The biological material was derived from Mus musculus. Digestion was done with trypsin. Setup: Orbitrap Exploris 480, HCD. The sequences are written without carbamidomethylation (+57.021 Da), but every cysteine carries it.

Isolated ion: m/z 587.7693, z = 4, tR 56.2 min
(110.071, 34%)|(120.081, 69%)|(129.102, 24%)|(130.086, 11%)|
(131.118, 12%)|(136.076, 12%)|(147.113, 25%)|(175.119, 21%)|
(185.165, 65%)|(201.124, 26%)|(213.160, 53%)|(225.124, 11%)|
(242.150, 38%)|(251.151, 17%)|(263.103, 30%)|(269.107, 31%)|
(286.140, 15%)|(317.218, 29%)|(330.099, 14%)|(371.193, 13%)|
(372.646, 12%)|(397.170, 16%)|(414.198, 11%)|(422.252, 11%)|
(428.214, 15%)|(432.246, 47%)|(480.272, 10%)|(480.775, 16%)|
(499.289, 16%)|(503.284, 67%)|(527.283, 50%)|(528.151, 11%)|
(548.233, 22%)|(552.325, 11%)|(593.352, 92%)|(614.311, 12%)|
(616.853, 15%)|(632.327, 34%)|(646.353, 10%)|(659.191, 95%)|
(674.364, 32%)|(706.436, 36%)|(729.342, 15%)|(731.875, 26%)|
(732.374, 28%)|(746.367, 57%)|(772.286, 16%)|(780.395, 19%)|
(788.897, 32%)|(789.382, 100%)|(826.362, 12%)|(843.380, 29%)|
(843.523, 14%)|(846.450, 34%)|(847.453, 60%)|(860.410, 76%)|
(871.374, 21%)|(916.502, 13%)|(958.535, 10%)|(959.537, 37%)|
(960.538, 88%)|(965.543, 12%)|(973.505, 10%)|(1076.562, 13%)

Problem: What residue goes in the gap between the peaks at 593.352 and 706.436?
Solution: Gap: 113.084 | Match: leucine or isoleucine (L/I) | Residue mass: 113.084

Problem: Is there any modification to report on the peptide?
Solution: No modification to report.

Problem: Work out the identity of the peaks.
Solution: 175.119 y1 | 593.352 y5 | 706.436 y6 | 422.252 y7++ | 552.325 y9++ | 616.853 y10++ | 674.364 y11++ | 731.875 y12++ | 788.897 y13++ | 269.107 b2 | 659.191 b5 | 330.099 b5++ | 528.151 internal HDCD | 110.071 immonium H | 120.081 immonium F | 732.374 y12++ 13C

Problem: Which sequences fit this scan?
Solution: MHDCDINDDEFLHLPAHLR (confident, 99%)

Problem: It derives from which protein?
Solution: Mitochondrial import inner membrane translocase subunit Tim29 (Timm29, Q8BGX2), residues 185 to 203.

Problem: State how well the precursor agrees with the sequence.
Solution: The m/z should be 587.7691 in theory, so the error is +0.3 ppm.

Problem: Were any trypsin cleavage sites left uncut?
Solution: Missed cleavages: none.

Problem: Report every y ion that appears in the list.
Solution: y1, y5, y6, y7, y9, y10, y11, y12 and y13.